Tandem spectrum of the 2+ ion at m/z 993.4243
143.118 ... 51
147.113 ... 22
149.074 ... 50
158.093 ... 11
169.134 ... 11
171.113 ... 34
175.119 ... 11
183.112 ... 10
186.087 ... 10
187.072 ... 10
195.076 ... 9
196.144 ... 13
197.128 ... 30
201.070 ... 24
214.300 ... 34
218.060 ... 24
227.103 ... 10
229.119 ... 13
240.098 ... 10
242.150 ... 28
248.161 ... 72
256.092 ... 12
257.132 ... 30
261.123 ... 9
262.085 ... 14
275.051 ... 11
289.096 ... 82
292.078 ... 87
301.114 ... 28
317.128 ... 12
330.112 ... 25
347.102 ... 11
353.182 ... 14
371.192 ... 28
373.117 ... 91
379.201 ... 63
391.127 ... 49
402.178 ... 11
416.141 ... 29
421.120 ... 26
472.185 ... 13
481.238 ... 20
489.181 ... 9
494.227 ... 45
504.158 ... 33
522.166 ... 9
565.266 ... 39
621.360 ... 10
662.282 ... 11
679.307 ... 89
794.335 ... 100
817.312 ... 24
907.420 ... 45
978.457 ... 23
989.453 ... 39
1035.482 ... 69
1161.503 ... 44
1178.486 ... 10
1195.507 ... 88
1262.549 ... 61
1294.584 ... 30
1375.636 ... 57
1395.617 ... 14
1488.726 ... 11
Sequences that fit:
- GIMC[+57.0215]ETVC[+57.0215]GAIDNADMTK (near certain)
Molecular formula: C78H132N22O30S4
Calculated monoisotopic mass: 1984.8363 Da
Precursor mass error: -1.1 ppm
Bond coverage: 14 of 17
Organism: Saccharomyces cerevisiae
Neutral mass: 1984.834 Da
Peak identities:
- 147.113: y1
- 248.161: y2
- 379.201: y3
- 494.227: y4
- 565.266: y5
- 679.307: y6
- 794.335: y7
- 907.420: y8
- 978.457: y9
- 1035.482: y10
- 1195.507: y11
- 1294.584: y12
- 1395.617: y13
- 171.113: b2
- 662.282: y6-NH3
- 1178.486: y11-NH3
- 143.118: a2
- 158.093: internal NA-CO
- 186.087: internal NA
- 187.072: internal AD
- 218.060: internal C[+57.0215]G
- 229.119: internal ID
- 242.150: internal GAI
- 289.096: internal C[+57.0215]GA
- 292.078: internal MC[+57.0215]
- 301.114: internal DNA
- 317.128: internal VC[+57.0215]G
- 373.117: internal C[+57.0215]ET-H2O
- 391.127: internal C[+57.0215]ET
- 402.178: internal C[+57.0215]GAI
- 416.141: internal DNAD
- 421.120: internal MC[+57.0215]E
- 522.166: internal MC[+57.0215]ET

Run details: The sample derives from Saccharomyces cerevisiae. The sample: medium: YPD. Enzymatic digestion was performed using trypsin. Acquisition was done on Q Exactive HF.